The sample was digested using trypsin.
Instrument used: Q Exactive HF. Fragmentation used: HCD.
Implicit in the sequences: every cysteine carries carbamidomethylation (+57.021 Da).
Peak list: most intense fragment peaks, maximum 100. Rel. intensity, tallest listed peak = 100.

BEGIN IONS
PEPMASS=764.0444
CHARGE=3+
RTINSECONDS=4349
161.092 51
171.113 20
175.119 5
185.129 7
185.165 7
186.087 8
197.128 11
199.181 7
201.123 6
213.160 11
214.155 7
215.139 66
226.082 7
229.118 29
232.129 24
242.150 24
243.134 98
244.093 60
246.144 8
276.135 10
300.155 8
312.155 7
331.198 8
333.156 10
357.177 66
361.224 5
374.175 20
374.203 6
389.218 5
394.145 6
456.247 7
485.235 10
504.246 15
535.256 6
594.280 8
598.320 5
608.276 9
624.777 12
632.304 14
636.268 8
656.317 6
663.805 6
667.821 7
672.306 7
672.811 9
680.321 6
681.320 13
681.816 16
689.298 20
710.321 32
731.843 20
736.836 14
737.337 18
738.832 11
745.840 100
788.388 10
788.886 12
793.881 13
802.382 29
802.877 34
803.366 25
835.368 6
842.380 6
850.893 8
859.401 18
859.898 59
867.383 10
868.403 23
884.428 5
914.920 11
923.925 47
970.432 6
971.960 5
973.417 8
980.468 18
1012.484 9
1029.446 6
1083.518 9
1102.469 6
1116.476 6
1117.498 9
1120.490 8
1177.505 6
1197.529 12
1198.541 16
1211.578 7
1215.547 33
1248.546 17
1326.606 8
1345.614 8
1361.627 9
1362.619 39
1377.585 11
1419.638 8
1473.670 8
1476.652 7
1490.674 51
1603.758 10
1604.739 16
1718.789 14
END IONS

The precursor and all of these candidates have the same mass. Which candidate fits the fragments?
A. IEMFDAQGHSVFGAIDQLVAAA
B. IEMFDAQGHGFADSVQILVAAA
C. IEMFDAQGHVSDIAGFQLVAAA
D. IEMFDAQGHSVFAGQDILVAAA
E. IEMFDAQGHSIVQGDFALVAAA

Option: A; peptide: IEMFDAQGHSVFGAIDQLVAAA. Matched fragment ions of the b and y series: 23 for A, 12 for B, 14 for C, 18 for D and 11 for E.

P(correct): 0.99
Marked peaks: y2 at 161.092, y3 at 232.129, y4 at 331.198, b2 at 243.134, b3 at 374.175, b5 at 636.268, b7 at 835.368, b9 at 1029.446, b10 at 1116.476, b11 at 1215.547, b11++ at 608.276, b12 at 1362.619, b12++ at 681.816, b13 at 1419.638, b13++ at 710.321, b14 at 1490.674, b14++ at 745.840, b15 at 1603.758, b15++ at 802.382, b16 at 1718.789, b16++ at 859.898, b17++ at 923.925, b18++ at 980.468, b6-H2O at 689.298, b11-H2O at 1197.529, b12-H2O++ at 672.811, b14-H2O++ at 736.836, b16-H2O++ at 850.893, b17-H2O++ at 914.920, b18-NH3++ at 971.960, a2 at 215.139, int VA at 171.113, int AI at 185.129, int LV-CO at 185.165, int QG at 186.087, int ID-CO at 201.123, int LV at 213.160, int QL-CO at 214.155, int ID at 229.118, int QL at 242.150, int DQ at 244.093, int FGA at 276.135, int AID at 300.155, int IDQ at 357.177, int FGAI at 389.218, int MFD at 394.145, int DQLV at 456.247, b14-H2O++ M+1 at 737.337, b15++ M+1 at 802.877, b11-H2O M+1 at 1198.541